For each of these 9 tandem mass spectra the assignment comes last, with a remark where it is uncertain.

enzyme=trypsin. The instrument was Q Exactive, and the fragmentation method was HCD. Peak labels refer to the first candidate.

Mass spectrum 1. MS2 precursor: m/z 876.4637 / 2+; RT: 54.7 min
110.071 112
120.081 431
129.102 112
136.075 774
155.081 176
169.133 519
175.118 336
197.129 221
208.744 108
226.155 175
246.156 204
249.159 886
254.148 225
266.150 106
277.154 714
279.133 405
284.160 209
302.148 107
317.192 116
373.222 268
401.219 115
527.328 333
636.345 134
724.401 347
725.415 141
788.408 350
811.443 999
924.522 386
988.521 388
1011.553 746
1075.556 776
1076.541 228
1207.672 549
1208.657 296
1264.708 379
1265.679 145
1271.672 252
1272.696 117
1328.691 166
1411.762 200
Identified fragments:
175.118: y1
246.156: y2
317.192: y3
527.328: y5
788.408: y8
988.521: y10
1075.556: y11
1271.672: y13
636.345: y13++
1328.691: y14
277.154: b2
811.443: y9-CH4SO
924.522: y10-CH4SO
1011.553: y11-CH4SO
1207.672: y13-CH4SO
1411.762: y15-CH4SO
249.159: a2
155.081: internal GP
169.133: internal PV-CO
197.129: internal PV
254.148: internal GPV
266.150: internal PVS-H2O
284.160: internal PVS
302.148: internal FGP
401.219: internal FGPV
120.081: F immonium
136.075: Y immonium
Ranked matches: {"YLFGPVSISGGM[Oxidation]PLAAR": "75%", "anything else": "25%"}

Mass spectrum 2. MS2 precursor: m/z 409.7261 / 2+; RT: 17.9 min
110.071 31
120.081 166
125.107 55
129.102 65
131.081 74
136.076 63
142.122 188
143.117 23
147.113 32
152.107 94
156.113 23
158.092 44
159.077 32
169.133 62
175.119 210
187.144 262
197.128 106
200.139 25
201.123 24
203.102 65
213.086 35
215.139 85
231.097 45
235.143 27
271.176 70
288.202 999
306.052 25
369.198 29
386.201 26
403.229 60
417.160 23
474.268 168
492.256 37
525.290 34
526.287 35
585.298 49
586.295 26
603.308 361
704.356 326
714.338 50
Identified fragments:
175.119: y1
288.202: y2
403.229: y3
474.268: y4
603.308: y5
704.356: y6
215.139: b2
158.092: y1-NH3
271.176: y2-NH3
386.201: y3-NH3
585.298: y5-H2O
197.128: b2-H2O
187.144: a2
203.102: internal TE-CO
213.086: internal TE-H2O
231.097: internal TE
417.160: internal TEAD
Ranked matches: {"LTEADLR as its M+1 isotope": "90%"}

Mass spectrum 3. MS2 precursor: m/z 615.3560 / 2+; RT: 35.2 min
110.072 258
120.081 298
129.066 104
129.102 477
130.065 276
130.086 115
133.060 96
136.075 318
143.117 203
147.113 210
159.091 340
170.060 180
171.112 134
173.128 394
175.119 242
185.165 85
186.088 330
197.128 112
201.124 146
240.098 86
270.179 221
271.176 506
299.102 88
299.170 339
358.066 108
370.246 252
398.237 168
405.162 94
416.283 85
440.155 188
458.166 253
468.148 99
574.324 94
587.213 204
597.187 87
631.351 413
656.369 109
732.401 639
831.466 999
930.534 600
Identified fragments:
175.119: y1
574.324: y6
631.351: y7
732.401: y8
831.466: y9
930.534: y10
129.066: b2
186.088: b3
299.170: b4
398.237: b5
271.176: a4
370.246: a5
270.179: internal GLV
Ranked matches: {"GAGLVVTGTALGGR as its M+1 isotope": "99%"}

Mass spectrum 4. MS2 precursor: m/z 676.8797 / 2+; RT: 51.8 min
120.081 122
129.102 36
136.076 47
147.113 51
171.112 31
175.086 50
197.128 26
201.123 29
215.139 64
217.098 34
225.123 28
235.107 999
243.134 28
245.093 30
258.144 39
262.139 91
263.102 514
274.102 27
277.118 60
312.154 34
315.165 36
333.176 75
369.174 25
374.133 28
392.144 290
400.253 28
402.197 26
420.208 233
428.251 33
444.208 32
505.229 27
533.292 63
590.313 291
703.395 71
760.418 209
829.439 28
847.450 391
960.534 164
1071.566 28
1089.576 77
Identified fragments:
147.113: y1
129.102: y1-H2O
258.144: y2-NH3
136.076: Y immonium
Ranked matches: {"YSELSLTGILQK as its M+1 isotope": "30%", "PPTPLSQAVVSEK": "20%", "anything else": "50%"}

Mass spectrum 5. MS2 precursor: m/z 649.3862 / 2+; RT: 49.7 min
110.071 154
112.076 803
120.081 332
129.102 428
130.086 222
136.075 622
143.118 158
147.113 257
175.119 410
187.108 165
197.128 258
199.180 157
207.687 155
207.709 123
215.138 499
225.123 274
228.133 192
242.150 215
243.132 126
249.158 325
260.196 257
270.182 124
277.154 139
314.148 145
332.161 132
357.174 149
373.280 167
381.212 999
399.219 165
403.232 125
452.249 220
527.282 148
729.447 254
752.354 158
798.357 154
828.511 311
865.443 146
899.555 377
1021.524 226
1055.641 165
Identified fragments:
147.113: y1
260.196: y2
373.280: y3
729.447: y6
828.511: y7
899.555: y8
1055.641: y9
243.132: b2
399.219: b3
129.102: y1-H2O
130.086: y1-NH3
225.123: b2-H2O
381.212: b3-H2O
452.249: b4-H2O
215.138: a2
228.133: internal K[Formyl]A
270.182: internal LK[Formyl]
357.174: internal QDI
Ranked matches: {"ELK[Formyl]AVQDIILK": "90%"}
Mass error: -5.7 ppm

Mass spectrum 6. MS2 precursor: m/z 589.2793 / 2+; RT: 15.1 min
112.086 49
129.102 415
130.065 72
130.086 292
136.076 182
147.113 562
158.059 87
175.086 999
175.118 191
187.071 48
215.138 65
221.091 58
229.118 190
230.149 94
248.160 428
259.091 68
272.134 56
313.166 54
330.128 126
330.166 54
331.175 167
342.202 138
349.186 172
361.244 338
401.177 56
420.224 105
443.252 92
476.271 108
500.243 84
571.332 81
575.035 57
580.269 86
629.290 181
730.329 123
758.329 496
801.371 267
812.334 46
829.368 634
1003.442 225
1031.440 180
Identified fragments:
147.113: y1
349.186: y2
420.224: y3
272.134: b2
401.177: b3
500.243: b4
629.290: b5
758.329: b6
829.368: b7
1031.440: b8
129.102: y1-H2O
130.086: y1-NH3
331.175: y2-H2O
1003.442: y8-H2O
812.334: b7-NH3
801.371: a7
580.269: prec-H2O++
229.118: internal EV
259.091: internal EE
330.128: internal EEA
112.086: R-NH3 immonium
Ranked matches: {"RDEVEEAW[Oxidation]K": "90%"}
Mass error: +2.5 ppm

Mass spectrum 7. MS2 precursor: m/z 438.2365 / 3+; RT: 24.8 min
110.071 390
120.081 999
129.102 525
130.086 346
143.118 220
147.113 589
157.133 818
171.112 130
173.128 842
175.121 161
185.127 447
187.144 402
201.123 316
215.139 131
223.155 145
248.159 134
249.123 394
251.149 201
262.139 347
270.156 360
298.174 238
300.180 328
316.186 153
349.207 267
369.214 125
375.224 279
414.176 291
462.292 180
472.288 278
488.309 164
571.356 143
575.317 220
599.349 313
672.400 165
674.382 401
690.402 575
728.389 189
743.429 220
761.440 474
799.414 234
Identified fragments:
147.113: y1
728.389: y6
799.414: y7
185.127: b2
129.102: y1-H2O
130.086: y1-NH3
157.133: a2
110.071: H immonium
Ranked matches: {"LADTIAAHM[Dioxidation]PLK": "40%", "anything else": "60%"}

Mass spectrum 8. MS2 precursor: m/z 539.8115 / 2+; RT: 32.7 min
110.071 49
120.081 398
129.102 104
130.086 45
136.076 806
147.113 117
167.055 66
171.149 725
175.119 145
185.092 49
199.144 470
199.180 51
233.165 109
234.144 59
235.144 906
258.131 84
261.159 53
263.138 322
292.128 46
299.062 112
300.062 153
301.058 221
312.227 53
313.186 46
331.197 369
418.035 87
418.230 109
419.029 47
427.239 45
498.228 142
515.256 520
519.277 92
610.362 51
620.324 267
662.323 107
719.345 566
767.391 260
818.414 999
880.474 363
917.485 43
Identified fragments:
147.113: y1
234.144: y2
331.197: y3
418.230: y4
519.277: y5
620.324: y6
767.391: y7
880.474: y8
199.144: b2
312.227: b3
129.102: y1-H2O
130.086: y1-NH3
313.186: y3-H2O
171.149: a2
120.081: F immonium
Ranked matches: {"VVLFTTSPSK": "99%"}
Mass error: +1.3 ppm
Termini: one end was not made by the enzyme

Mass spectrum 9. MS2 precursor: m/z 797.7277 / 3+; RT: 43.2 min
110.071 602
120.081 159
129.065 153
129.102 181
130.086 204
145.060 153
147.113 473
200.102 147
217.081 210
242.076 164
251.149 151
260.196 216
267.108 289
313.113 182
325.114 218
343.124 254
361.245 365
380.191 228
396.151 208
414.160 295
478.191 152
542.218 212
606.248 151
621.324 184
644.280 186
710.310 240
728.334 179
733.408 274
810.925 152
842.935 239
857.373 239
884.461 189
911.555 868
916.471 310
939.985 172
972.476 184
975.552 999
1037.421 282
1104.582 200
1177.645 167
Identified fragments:
147.113: y1
260.196: y2
361.245: y3
975.552: y9
1104.582: y10
621.324: y11++
842.935: y15++
916.471: y16++
217.081: b2
1037.421: b10
644.280: b12++
129.102: y1-H2O
130.086: y1-NH3
911.555: y9-CH4SO
810.925: y15-CH4SO++
884.461: y16-CH4SO++
343.124: b4-H2O
414.160: b5-H2O
542.218: b6-H2O
145.060: internal GS
200.102: internal AQ
251.149: internal IH
267.108: internal HE
380.191: internal IHE
478.191: internal FSQD
110.071: H immonium
120.081: F immonium
Ranked matches: {"TN[Deamidated]GSAQFSQDIHEPGM[Oxidation]LTVTIK": "70%", "TN[Deamidated]GSAQFSQDIHEP[Oxidation]GMLTVTIK": "20%"}